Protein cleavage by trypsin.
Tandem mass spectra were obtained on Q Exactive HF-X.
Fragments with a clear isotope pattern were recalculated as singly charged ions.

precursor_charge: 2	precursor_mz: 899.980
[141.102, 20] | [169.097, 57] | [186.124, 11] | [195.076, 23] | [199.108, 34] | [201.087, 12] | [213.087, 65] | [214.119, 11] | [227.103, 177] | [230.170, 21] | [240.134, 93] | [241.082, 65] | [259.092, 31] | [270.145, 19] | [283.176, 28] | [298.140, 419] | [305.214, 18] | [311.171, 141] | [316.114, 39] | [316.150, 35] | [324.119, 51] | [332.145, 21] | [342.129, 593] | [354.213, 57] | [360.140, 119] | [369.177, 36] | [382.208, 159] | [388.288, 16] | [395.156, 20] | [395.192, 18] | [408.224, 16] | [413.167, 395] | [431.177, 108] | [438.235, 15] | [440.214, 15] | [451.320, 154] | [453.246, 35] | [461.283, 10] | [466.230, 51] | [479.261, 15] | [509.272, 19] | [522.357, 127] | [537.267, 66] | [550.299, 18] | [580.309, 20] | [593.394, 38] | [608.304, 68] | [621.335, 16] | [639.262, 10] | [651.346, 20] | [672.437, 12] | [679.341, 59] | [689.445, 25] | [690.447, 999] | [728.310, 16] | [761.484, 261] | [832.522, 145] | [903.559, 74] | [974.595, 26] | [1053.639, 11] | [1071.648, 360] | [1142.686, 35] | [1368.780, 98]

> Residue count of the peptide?
A total of 16 residues.

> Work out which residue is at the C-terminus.
It is lysine (K).

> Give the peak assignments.
m/z 451.32: y1
m/z 522.36: y2
m/z 593.39: y3
m/z 690.45: y4
m/z 761.48: y5
m/z 832.52: y6
m/z 903.56: y7
m/z 974.60: y8
m/z 1071.65: y9
m/z 1142.69: y10
m/z 1368.78: y12
m/z 259.09: b2
m/z 360.14: b3
m/z 431.18: b4
m/z 728.31: b7
m/z 672.44: y4-H2O
m/z 241.08: b2-H2O
m/z 342.13: b3-H2O
m/z 413.17: b4-H2O
m/z 639.26: b6-H2O
m/z 332.15: a3
m/z 141.10: internal AP-CO
m/z 169.10: internal AP
m/z 199.11: internal PE-CO
m/z 201.09: internal EA
m/z 214.12: internal AAA
m/z 227.10: internal PE
m/z 240.13: internal APA
m/z 270.15: internal TAP
m/z 298.14: internal APE
m/z 311.17: internal APAA
m/z 369.18: internal APEA
m/z 382.21: internal PAAAA
m/z 395.19: internal PEAP
m/z 466.23: internal PEAPA
m/z 479.26: internal PAAAAP
m/z 537.27: internal PEAPAA
m/z 305.21: cleaved tag

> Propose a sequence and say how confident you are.
1. [Acetyl]-SETAPEAPAAAAPAAK[TMTpro] - secure, 99%

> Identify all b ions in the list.
b2, b3, b4 and b7.